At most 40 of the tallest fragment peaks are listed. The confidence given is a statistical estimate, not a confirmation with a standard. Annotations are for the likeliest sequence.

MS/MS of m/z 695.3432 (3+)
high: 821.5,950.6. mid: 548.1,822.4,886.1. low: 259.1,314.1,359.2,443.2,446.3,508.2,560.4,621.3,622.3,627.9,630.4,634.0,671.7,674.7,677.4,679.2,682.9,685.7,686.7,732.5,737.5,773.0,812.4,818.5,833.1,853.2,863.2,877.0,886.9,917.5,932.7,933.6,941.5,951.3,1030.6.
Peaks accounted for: 314.1 = b3, 443.2 = b4, 548.1 = y14+++, 621.3 = y5, 622.3 = y5 iso1, 630.4 = y10++, 682.9 = b12++, 732.5 = b13++, 737.5 = y12++, 773.0 = y13++, 821.5 = y7 or y14++, 886.1 = y15++, 941.5 = y16-H2O++, 950.6 = y16++
Best candidate: ALEEPAVDMLH[Carbamidomethyl]TVTDMVR
Est. probability: 35%
Could also be: ALEEPAVDM[Carbamidomethyl]LHTVTDMVR 10%; ALEEPAVDMLHTVTDM[Carbamidomethyl]VR 5%
Neutral mass: 2083.008 Da

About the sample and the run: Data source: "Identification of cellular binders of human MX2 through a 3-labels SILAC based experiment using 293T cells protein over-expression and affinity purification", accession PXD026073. Source organism: Homo sapiens. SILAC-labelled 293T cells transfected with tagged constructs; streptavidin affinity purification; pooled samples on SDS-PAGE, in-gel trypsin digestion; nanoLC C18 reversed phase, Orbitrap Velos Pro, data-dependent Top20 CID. Experimental condition: strain: 293T; material: cell lysate; extract: streptavidin affinity purification. Protein cleavage by trypsin. The instrument was LTQ Orbitrap Velos. The fragment scans are low resolution (about ±0.5 m/z).